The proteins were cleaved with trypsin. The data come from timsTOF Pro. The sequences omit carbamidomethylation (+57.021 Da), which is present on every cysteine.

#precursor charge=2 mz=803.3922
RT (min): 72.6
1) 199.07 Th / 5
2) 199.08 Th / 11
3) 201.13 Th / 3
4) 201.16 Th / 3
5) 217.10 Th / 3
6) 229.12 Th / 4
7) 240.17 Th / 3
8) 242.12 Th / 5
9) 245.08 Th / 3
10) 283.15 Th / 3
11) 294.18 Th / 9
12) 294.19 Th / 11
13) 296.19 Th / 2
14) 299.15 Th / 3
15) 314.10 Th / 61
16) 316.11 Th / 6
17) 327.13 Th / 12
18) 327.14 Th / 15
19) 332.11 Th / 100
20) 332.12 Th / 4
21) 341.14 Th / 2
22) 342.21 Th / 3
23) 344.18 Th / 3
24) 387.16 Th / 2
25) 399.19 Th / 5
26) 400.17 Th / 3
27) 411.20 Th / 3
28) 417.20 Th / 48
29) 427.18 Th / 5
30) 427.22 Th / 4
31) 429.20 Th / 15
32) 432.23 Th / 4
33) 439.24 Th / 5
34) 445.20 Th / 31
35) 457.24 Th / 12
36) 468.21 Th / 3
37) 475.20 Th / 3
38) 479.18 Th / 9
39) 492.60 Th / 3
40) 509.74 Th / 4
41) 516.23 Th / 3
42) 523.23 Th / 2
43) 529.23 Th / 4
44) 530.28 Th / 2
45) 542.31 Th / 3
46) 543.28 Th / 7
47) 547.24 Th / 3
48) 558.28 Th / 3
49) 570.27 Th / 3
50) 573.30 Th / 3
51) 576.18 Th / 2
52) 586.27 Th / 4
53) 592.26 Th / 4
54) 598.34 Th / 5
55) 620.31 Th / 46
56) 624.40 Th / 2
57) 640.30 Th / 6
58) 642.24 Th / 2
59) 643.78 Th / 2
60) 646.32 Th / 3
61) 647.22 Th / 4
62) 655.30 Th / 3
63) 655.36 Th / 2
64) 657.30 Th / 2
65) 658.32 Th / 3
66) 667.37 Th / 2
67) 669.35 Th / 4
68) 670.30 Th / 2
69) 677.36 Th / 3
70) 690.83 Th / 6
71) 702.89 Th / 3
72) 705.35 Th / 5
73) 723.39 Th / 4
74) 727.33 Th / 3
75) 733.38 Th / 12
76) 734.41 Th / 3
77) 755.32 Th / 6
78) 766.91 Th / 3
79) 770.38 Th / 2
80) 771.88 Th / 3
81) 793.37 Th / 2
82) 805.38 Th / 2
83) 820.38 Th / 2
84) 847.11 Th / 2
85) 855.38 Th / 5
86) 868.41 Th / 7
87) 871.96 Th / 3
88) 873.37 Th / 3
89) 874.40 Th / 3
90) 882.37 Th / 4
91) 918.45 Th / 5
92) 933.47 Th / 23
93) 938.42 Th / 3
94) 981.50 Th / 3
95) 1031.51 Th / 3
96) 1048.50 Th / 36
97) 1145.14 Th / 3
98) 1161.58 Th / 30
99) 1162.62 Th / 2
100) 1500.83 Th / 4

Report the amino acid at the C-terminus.
K = lysine.

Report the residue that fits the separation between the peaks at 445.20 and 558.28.
The two peaks differ by 113.08; this matches leucine or isoleucine (L/I), residue mass 113.08.

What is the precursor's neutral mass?
1604.770 Da, calculated as (m/z − 1.00728) × 2.

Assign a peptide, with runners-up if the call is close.
* DTDIIDEAIYYFK (0.99)

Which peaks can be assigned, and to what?
| m/z | ion |
|---|---|
| 332.11 | b(3) |
| 314.10 | b(3)-H2O |
| 417.20 | a(4) |
| 620.31 | y(4) |
| 1048.50 | y(8) |
| 445.20 | b(4) |
| 1161.58 | y(9) |
| 933.47 | y(7) |
| 429.20 | int IDEA |
| 457.24 | y(3) |
| 733.38 | y(5) |
| 327.13 | int YY |
| 294.18 | y(2) |
| 316.11 | int DEA |
| 855.38 | b(8)-H2O |
| 427.18 | b(4)-H2O |
| 199.07 | b(2)-H2O |
| 439.24 | y(3)-H2O |
| 229.12 | int DI |
| 655.30 | b(6)-H2O |
| 245.08 | int DE |
| 201.13 | int DI-CO |
| 873.37 | b(8) |
| 558.28 | b(5) |

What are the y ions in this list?
y2, y3, y4, y5, y7, y8 and y9.

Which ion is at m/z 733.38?
That's y(5) at m/z 733.38, in other words the last 5 residues (IYYFK), charge 1+.

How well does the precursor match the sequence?
The error is +5.5 ppm relative to the theoretical m/z of 803.3878.